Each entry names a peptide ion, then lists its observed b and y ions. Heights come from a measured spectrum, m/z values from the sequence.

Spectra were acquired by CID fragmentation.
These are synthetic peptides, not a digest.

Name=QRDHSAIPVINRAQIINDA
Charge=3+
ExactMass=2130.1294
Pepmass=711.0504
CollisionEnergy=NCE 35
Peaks
200.601,1 [b3^2]
205.082,3 [y2]
269.130,2 [b4^2]
285.167,3 [b2]
319.125,15 [y3]
348.165,14 [b6^2]
400.194,4 [b3]
404.707,27 [b7^2]
432.209,18 [y4]
450.749,7 [y8^2]
453.233,7 [b8^2]
502.767,30 [b9^2]
537.253,8 [b4]
545.293,25 [y5]
559.309,15 [b10^2]
564.312,9 [y10^2]
616.331,38 [b11^2]
624.285,17 [b5]
662.373,66 [y12^2]
673.352,48 [y6]
694.381,100 [b12^2]
695.322,71 [b6]
729.900,43 [b13^2]
744.389,12 [y7]
754.433,10 [y14^2]
793.929,87 [b14^2]
808.406,55 [b7]
850.471,84 [b15^2]
866.479,49 [y16^2]
900.490,19 [y8]
905.459,8 [b8]
907.013,93 [b16^2]
964.035,44 [b17^2]
1004.527,11 [b9]
1014.533,8 [y9]
1021.548,30 [b18^2]
1117.611,4 [b10]
1127.617,1 [y10]
1226.685,2 [y11]
1231.654,2 [b11]
1323.738,11 [y12]
END

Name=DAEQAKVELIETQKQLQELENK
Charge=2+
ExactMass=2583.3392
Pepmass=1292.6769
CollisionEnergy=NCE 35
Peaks
390.198,1 [y3]
444.173,2 [b4]
503.282,11 [y4]
515.210,14 [b5]
632.325,11 [y5]
643.305,6 [b6]
664.341,1 [b12^2]
728.370,2 [b13^2]
742.373,32 [b7]
744.389,2 [y12^2]
760.384,11 [y6]
792.417,1 [b14^2]
800.931,1 [y13^2]
856.447,8 [b15^2]
857.473,2 [y14^2]
871.416,23 [b8]
873.468,20 [y7]
912.989,3 [b16^2]
921.994,2 [y15^2]
971.528,3 [y16^2]
977.018,2 [b17^2]
984.500,39 [b9]
1001.526,22 [y8]
1035.576,10 [y17^2]
1041.539,5 [b18^2]
1071.094,11 [y18^2]
1097.584,38 [b10]
1098.081,38 [b19^2]
1129.621,33 [y9]
1135.124,15 [y19^2]
1162.603,15 [b20^2]
1199.645,7 [y20^2]
1226.626,38 [b11]
1235.163,100 [y21^2]
1257.680,15 [y10]
1327.674,7 [b12]
1358.727,50 [y11]
1455.733,15 [b13]
1487.770,70 [y12]
1583.828,27 [b14]
1600.854,43 [y13]
1711.886,10 [b15]
1713.938,36 [y14]
1824.970,29 [b16]
1842.981,40 [y15]
1942.049,26 [y16]
1953.029,14 [b17]
END

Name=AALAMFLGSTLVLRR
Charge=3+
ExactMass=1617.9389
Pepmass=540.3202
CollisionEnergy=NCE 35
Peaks
166.114,1 [y2^2]
175.119,1 [y1]
222.656,1 [y3^2]
256.166,13 [b3]
272.190,1 [y4^2]
327.203,10 [b4]
331.220,1 [y2]
379.256,1 [y6^2]
422.772,15 [y7^2]
444.304,1 [y3]
451.283,23 [y8^2]
458.243,7 [b5]
507.825,8 [y9^2]
581.359,1 [y10^2]
605.312,3 [b6]
646.879,75 [y11^2]
656.457,1 [y5]
682.398,84 [y12^2]
718.396,6 [b7]
722.921,1 [b14^2]
738.940,100 [y13^2]
757.504,1 [y6]
774.458,5 [y14^2]
775.417,24 [b8]
844.536,8 [y7]
862.449,1 [b9]
901.558,1 [y8]
963.497,1 [b10]
1076.581,1 [b11]
1175.649,1 [b12]
1288.733,1 [b13]
END

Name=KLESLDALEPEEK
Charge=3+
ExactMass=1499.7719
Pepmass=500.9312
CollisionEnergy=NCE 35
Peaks
147.113,2 [y1]
186.118,1 [b3^2]
203.103,1 [y3^2]
242.186,4 [b2]
251.629,17 [y4^2]
276.155,16 [y2]
286.176,1 [b5^2]
316.150,10 [y5^2]
343.690,4 [b6^2]
371.229,12 [b3]
372.692,24 [y6^2]
379.208,17 [b7^2]
405.198,3 [y3]
408.211,15 [y7^2]
435.750,42 [b8^2]
458.261,6 [b4]
502.251,1 [y4]
571.345,10 [b5]
613.319,10 [b11^2]
630.304,64 [y11^2]
631.293,100 [y5]
677.840,11 [b12^2]
686.372,21 [b6]
744.377,17 [y6]
757.409,56 [b7]
815.415,5 [y7]
870.493,17 [b8]
930.441,1 [y8]
999.536,5 [b9]
1130.558,1 [y10]
END

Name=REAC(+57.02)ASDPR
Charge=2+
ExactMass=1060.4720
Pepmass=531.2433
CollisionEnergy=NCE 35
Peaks
175.119,9 [y1]
259.113,1 [b4^2]
272.172,79 [y2]
273.138,7 [y5^2]
286.151,1 [b2]
353.153,1 [y6^2]
357.188,3 [b3]
387.199,1 [y3]
395.661,2 [b7^2]
444.187,3 [b8^2]
453.193,13 [y8^2]
474.231,8 [y4]
545.268,2 [y5]
588.256,4 [b5]
675.288,3 [b6]
705.298,4 [y6]
776.336,1 [y7]
790.315,100 [b7]
887.368,3 [b8]
905.378,1 [y8]
END